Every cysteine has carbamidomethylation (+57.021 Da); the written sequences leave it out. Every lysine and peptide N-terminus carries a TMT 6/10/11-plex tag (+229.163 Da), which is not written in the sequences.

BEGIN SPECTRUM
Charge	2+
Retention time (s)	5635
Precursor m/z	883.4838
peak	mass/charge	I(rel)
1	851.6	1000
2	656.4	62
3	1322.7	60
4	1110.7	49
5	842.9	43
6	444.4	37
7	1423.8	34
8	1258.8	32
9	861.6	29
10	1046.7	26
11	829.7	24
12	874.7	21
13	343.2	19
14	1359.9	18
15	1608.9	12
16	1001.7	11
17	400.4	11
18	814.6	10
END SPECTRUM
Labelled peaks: b(1) (343.2) | b(2) (444.4) | b(4) (656.4) | y(5)-NH3 (861.6) | precursor-H2O++ (874.7) | b(7) (1001.7) | y(7) (1110.7) | y(9) (1322.7) | y(10) (1423.8)
Best hit: ITPDMTLQNM(+15.99)K
Confidence in the match: high
Alternatives: nothing close
Modified residues: oxidation on M10
Elemental formula: C70[13C]8H134N16[15N]2O23S2
Calculated monoisotopic mass: 1764.9520 Da
Precursor mass error: +0.6 ppm
Matched intensity: 21%
Bond coverage: 4 of 10
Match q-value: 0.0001
Protein: E3 SUMO-protein ligase RanBP2 (RANBP2, P49792)
Residues: 2386-2396
Organism: Homo sapiens
Order not shown by the fragments: P3-D4, M5-L7, Q8-K11

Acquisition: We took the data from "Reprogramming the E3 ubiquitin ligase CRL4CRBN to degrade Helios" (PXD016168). organism=Homo sapiens. Sample conditions: run type: fraction series; strain: Jurkat; material: cells; health: T-cell acute lymphoblastic leukemia cell line; time: 4 hours; tmt channels: vehicle (DMSO) x3, ALV1 1 µM, ALV2 1 µM; fraction: 14. Proteins were digested with trypsin. Instrument: Orbitrap Fusion Lumos; fragmentation: CID. Fragment m/z values are accurate only to about 0.5.